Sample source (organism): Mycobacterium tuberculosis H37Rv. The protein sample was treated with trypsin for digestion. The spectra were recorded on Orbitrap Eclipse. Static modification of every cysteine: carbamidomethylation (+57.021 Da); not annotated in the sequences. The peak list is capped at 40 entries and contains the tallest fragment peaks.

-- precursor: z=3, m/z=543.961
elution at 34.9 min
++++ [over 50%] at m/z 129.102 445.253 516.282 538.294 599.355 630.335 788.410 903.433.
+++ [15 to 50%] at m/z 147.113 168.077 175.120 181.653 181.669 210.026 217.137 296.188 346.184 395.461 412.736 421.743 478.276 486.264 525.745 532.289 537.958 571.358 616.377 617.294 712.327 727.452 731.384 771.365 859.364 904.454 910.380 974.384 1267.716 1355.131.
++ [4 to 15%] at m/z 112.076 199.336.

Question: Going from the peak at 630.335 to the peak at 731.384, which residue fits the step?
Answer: For a gap of 101.049, the match is threonine (T), with residue mass 101.048.

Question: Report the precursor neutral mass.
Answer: First m/z − 1.00728, then × 3: 1628.861 Da.

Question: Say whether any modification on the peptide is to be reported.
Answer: Nope.

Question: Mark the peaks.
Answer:
599.355  b5
538.294  prec-NH3+++
630.335  y6
445.253  y4
903.433  y9
788.410  y8
346.184  y3
571.358  a5
175.120  y1
537.958  prec-H2O+++
486.264  b4
412.736  b7-H2O++
421.743  b7++
731.384  y7
727.452  b6

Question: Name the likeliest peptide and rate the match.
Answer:
#1 RVETLKDGTNAVGNR | 0.99

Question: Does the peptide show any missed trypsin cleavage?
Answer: 2 altogether: after R1 and K6.

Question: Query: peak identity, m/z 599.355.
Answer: m/z 599.355 is identified as b5, representing the first 5 residues (RVETL), charge 1+.